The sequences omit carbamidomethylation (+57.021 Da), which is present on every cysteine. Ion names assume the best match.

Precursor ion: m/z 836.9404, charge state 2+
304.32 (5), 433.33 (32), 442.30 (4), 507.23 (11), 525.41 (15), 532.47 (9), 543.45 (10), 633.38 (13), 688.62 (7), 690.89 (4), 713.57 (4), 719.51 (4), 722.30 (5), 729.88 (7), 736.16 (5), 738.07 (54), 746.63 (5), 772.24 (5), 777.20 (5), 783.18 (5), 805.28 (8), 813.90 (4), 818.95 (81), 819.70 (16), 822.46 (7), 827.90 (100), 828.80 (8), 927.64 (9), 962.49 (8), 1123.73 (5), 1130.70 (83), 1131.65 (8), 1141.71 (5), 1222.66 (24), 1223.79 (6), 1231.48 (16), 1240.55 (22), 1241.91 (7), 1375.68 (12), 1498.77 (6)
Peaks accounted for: 304.32 y2, 433.33 y3, 532.47 y4, 633.38 y5, 746.63 y6, 962.49 y8, 1130.70 y10, 1231.48 y11, 1375.68 y13, 688.62 y13++, 738.07 y14++, 442.30 b5, 543.45 b6, 927.64 b10, 1141.71 b12, 1240.55 b13, 1498.77 b15, 525.41 b6-H2O, 1123.73 b12-H2O, 1222.66 b13-H2O, 827.90 parent-H2O++, 1131.65 y10 13C, 1223.79 b13-H2O 13C
Best match: VVVGSTPASELTVEER [0.99]
Elemental formula: C71H121N19O27 | Calculated mass: 1671.8679 Da | Precursor error: -1.0 ppm | Bond coverage: 11 of 15 | Order taken from the database: G4-S5, P7-A8, S9-E10

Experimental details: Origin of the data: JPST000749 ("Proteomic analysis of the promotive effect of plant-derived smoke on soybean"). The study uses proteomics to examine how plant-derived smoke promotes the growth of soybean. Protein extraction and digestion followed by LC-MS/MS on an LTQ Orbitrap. Experimental condition: organism: Glycine max (soybean). Protease for the digest: trypsin. Analysis was carried out on LTQ Orbitrap. Fragments were measured at unit resolution, so match them within 0.5 m/z.